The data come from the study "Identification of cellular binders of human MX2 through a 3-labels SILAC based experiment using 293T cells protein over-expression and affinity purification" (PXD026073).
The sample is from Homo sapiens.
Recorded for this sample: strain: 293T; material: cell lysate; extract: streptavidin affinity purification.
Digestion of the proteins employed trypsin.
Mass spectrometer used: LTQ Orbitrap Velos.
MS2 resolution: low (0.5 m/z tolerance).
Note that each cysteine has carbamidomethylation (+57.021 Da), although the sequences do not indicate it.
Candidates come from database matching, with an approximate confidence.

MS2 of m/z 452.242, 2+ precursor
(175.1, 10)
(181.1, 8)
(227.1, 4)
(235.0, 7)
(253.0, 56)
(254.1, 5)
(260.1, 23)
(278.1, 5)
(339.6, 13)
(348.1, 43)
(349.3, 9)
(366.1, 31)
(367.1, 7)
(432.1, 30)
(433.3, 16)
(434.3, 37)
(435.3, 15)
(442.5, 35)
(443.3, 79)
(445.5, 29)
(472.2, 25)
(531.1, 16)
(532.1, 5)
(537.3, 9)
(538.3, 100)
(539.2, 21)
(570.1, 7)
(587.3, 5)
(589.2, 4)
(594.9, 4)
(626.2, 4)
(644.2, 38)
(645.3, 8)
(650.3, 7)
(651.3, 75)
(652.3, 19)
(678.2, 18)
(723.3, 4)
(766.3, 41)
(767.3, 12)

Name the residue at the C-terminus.
Arginine, written R.

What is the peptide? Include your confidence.
HDLPPYR(+6) - very high

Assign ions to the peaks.
y1 181.1, b2-H2O 235.0, b2 253.0, b3-H2O 348.1, b3 366.1, b3 isotope 367.1, p-H2O++ 443.3, y4 538.3, y4 isotope 539.2, y5 651.3, y5 isotope 652.3, b6 723.3, y6 766.3, y6 isotope 767.3

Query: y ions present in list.
y1, y4, y5 and y6.

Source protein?
Cell cycle and apoptosis regulator protein 2 (CCAR2, Q8N163), residues 219 to 225.